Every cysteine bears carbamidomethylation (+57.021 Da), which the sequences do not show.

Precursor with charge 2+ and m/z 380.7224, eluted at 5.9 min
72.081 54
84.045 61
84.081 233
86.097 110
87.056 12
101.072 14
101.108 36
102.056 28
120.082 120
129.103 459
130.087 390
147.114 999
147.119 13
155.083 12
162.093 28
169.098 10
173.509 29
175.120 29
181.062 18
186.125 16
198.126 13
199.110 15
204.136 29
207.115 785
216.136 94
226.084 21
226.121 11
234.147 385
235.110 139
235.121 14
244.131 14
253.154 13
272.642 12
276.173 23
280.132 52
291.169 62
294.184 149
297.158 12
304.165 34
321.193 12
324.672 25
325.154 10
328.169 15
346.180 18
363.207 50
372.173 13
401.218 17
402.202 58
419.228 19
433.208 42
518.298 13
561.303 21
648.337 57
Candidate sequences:
#1 KGDQKGK (moderate, 75%)
#2 another sequence or form (very weak, 25%)
Precursor neutral mass: 759.430 Da
Peak annotations:
72.081 54 unassigned
84.045 61 imm(Q-NH3)
84.081 233 imm(K-NH3)
86.097 110 unassigned
87.056 12 unassigned
101.072 14 imm(Q)
101.108 36 a1
102.056 28 unassigned
120.082 120 unassigned
129.103 459 y1-H2O
130.087 390 y1-NH3
147.114 999 y1
147.119 13 unassigned
155.083 12 unassigned
162.093 28 unassigned
169.098 10 b2-NH3
173.509 29 unassigned
175.120 29 unassigned
181.062 18 unassigned
186.125 16 b2
198.126 13 unassigned
199.110 15 unassigned
204.136 29 y2
207.115 785 unassigned
216.136 94 unassigned
226.084 21 unassigned
226.121 11 unassigned
234.147 385 unassigned
235.110 139 unassigned
235.121 14 unassigned
244.131 14 unassigned
253.154 13 unassigned
272.642 12 unassigned
276.173 23 unassigned
280.132 52 unassigned
291.169 62 unassigned
294.184 149 unassigned
297.158 12 unassigned
304.165 34 unassigned
321.193 12 unassigned
324.672 25 unassigned
325.154 10 unassigned
328.169 15 unassigned
346.180 18 unassigned
363.207 50 unassigned
372.173 13 unassigned
401.218 17 unassigned
402.202 58 unassigned
419.228 19 unassigned
433.208 42 unassigned
518.298 13 unassigned
561.303 21 unassigned
648.337 57 unassigned

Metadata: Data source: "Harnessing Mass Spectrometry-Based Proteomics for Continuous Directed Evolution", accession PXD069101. The material is from Saccharomyces cerevisiae. Conditions of this sample: method: nano C18 LC, Orbitrap Fusion DDA, label-free. Cleaved with trypsin. The experiment used HCD for fragmentation.